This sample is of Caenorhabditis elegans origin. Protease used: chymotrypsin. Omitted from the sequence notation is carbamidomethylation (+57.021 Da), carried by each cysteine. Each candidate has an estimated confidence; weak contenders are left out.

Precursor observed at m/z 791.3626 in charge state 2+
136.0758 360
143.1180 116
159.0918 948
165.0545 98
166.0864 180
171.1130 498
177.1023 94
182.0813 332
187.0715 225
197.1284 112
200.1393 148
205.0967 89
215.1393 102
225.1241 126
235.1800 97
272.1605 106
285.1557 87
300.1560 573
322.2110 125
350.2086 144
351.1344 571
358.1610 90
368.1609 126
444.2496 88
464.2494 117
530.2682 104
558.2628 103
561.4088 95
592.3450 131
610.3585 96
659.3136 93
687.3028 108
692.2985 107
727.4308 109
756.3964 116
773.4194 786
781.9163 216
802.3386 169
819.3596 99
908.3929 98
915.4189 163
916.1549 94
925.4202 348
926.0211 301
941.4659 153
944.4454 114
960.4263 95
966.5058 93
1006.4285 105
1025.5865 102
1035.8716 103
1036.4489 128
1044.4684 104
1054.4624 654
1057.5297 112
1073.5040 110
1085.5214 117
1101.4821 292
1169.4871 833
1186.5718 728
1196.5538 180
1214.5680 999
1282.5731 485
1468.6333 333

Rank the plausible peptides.
1. LGELDEQRGSEWY (prob. 0.99)

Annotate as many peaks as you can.
136.0758 = imm. Y, 143.1180 = a2, 159.0918 = imm. W, 171.1130 = b2, 182.0813 = y1, 187.0715 = int. GE, 272.1605 = a3, 300.1560 = b3, 358.1610 = int. ELD, 368.1609 = y2, 908.3929 = y7-NH3, 925.4202 = y7, 941.4659 = b8, 1036.4489 = y8-H2O, 1054.4624 = y8, 1057.5297 = a10, 1085.5214 = b10, 1169.4871 = y9, 1186.5718 = a11, 1196.5538 = b11-H2O, 1214.5680 = b11, 1282.5731 = y10, 1468.6333 = y12

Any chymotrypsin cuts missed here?
Total missed: 3 (after L1, L4 and W12).

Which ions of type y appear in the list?
y1, y2, y7, y8, y9, y10 and y12.

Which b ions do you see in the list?
b2, b3, b8, b10 and b11.